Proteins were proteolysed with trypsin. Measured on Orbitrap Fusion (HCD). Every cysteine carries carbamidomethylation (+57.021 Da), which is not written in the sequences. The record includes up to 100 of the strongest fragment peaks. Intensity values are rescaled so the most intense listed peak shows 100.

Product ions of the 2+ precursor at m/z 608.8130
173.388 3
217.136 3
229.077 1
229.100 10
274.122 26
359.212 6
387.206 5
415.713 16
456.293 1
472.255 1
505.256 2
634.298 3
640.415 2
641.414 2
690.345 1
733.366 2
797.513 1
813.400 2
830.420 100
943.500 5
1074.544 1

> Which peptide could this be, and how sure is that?
1. AAMIPVECVAR [0.99]

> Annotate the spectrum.
- b3, 274.122
- a4, 359.212
- b4, 387.206
- y7^2+, 415.713
- y8^2+, 472.255
- y4, 505.256
- y5, 634.298
- y6, 733.366
- y7-NH3, 813.400
- y7, 830.420
- y8, 943.500
- y9, 1074.544